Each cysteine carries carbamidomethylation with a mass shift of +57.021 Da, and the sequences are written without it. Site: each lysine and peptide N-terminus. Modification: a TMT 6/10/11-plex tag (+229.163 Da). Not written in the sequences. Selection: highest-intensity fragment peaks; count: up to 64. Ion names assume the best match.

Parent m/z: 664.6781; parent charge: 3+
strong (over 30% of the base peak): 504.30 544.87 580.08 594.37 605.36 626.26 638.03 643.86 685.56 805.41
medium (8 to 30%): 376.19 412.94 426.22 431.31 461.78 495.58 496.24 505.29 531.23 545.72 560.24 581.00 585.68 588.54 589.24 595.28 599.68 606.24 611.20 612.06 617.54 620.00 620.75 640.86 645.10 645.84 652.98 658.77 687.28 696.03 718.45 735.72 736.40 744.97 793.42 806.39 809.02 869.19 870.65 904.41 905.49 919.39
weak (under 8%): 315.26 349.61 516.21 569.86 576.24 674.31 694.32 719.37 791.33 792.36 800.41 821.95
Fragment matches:
- 594.37: b7^2+
- 605.36: y3
- 544.87: b6^2+
- 638.03: b8^2+
- 685.56: b9-H2O^2+
- 504.30: y2
- 805.41: y5
- 658.77: p-H2O^3+
- 376.19: y1
- 431.31: b5-H3PO4^2+
- 696.03: b10-H3PO4^2+
- 611.20: b3-H2O
- 806.39: y5 isotope
- 904.41: y6
- 744.97: b10^2+
- 718.45: y4
- 809.02: b11^2+
- 349.61: b4-H3PO4^2+
- 694.32: b9^2+
- 315.26: b3^2+
Match: NRES[Phospho]YEVSLTQK (high)
Modified residues: phosphorylation on S4
Error: -0.3 ppm
Protein match: OCIA domain-containing protein 1 (OCIAD1, Q9NX40)
Organism: Homo sapiens
Order not fixed by the main ion series: N1-E3, S4-E6

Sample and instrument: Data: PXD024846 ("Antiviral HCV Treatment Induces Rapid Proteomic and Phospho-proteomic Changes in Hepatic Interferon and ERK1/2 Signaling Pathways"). This one is from Homo sapiens. Sample conditions: material: liver biopsy; clinical group: chronic hepatitis C virus infection; treatment: before and after direct-acting antiviral therapy mixed in TMT plex. MS used: Orbitrap Fusion. The fragment scans are low resolution (about ±0.5 m/z).